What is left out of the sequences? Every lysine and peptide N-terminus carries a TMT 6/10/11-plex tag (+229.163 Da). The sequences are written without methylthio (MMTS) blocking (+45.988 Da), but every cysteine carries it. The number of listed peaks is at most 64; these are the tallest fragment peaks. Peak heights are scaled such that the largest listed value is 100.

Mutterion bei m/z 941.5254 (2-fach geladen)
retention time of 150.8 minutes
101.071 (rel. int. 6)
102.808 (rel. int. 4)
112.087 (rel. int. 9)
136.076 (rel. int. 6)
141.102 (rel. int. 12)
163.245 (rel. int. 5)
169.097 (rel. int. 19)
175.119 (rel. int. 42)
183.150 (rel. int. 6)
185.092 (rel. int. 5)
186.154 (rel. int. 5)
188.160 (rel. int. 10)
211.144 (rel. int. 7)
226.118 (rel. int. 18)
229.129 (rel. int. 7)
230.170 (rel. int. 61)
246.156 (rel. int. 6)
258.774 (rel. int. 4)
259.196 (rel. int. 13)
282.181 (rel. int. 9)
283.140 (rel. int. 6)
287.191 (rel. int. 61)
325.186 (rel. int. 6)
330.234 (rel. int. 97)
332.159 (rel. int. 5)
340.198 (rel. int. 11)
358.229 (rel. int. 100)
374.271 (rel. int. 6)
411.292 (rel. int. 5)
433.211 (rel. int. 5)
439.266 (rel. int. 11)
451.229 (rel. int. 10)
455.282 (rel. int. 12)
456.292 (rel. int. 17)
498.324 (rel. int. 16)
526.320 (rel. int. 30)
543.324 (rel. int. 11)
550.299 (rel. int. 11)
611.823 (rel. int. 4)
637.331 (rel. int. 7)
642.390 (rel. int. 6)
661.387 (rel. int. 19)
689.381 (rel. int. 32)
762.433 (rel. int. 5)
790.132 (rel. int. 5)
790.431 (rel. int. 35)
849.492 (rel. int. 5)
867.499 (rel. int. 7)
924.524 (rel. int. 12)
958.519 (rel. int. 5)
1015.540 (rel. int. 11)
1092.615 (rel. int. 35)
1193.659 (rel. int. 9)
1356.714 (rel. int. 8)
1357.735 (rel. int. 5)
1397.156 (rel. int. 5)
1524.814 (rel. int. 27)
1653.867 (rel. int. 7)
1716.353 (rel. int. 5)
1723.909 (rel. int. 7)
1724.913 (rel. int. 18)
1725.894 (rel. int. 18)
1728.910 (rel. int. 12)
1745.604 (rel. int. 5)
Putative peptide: GAPAYTPAGPQVSPLAR [secure, 99%]
Modified residues: only the fixed ones
Theoretical neutral mass: 1881.0311 Da
Error: +2.7 ppm
Residues whose order the peaks leave open: P7-A8, P10-Q11, P14-L15
Explained peaks:
m/z 175.119: y1
m/z 246.156: y2
m/z 456.292: y4
m/z 543.324: y5
m/z 642.390: y6
m/z 867.499: y8
m/z 924.524: y9
m/z 1092.615: y11
m/z 1193.659: y12
m/z 1356.714: y13
m/z 1524.814: y15
m/z 287.191: b1
m/z 358.229: b2
m/z 455.282: b3
m/z 526.320: b4
m/z 689.381: b5
m/z 790.431: b6
m/z 958.519: b8
m/z 1015.540: b9
m/z 229.129: y2-NH3
m/z 439.266: y4-NH3
m/z 849.492: y8-H2O
m/z 259.196: a1
m/z 330.234: a2
m/z 498.324: a4
m/z 661.387: a5
m/z 762.433: a6
m/z 141.102: internal AP-CO
m/z 169.097: internal AP
m/z 183.150: internal PL-CO
m/z 185.092: internal SP
m/z 211.144: internal PL
m/z 226.118: internal PQ
m/z 282.181: internal PLA
m/z 283.140: internal GPQ
m/z 325.186: internal PQV
m/z 332.159: internal PAY
m/z 433.211: internal PAYT
m/z 451.229: internal PAGPQ
m/z 550.299: internal PAGPQV
m/z 101.071: Q immonium
m/z 112.087: R-NH3 immonium
m/z 136.076: Y immonium
m/z 230.170: intact tag

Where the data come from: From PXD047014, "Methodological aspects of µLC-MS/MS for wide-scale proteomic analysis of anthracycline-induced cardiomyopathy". Species of origin: Oryctolagus cuniculus. Conditions of this sample: strain: New Zealand White; material: left ventricular myocardium; tmt channels: daunorubicin-treated and saline control, 3 animals each. Proteins were proteolysed with trypsin. MS instrument: Q Exactive | fragmentation: HCD.